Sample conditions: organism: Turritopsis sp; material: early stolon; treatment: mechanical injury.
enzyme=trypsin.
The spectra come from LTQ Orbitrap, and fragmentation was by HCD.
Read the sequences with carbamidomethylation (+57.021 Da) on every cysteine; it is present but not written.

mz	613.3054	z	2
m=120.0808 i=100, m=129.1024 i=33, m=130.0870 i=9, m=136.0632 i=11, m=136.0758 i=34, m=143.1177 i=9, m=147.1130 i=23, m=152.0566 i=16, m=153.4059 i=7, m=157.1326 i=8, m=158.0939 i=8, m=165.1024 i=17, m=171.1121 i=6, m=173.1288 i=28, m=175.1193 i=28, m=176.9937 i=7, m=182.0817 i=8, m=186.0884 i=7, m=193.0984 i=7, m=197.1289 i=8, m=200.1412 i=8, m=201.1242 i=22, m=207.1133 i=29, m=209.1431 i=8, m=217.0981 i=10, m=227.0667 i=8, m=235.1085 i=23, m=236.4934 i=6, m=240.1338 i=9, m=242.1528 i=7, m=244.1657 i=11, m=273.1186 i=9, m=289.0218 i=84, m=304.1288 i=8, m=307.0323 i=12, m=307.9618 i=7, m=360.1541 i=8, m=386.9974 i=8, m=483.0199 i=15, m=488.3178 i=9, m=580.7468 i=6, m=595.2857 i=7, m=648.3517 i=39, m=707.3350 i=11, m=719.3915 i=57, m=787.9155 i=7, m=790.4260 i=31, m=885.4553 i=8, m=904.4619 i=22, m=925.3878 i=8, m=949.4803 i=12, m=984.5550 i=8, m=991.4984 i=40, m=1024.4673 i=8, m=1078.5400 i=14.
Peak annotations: 120.0808 immonium F, 158.0939 y1-NH3, 173.1288 int. TV-CO, 175.1193 y1, 186.0884 int. NA, 201.1242 int. TV, 207.1133 a2, 217.0981 b2-H2O, 235.1085 b2, 273.1186 int. SNA, 304.1288 b3-H2O, 360.1541 int. SSNA, 488.3178 y4, 648.3517 y5, 719.3915 y6, 790.4260 y7, 904.4619 y8, 991.4984 y9, 1078.5400 y10
Suggested sequence: FSSNAACTVLR
Confidence: firm
Modifications: only the fixed ones; Chemical formula: C51H84N16O17S; Bond coverage: 8 of 10; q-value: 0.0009; Observed mass: 1224.596 Da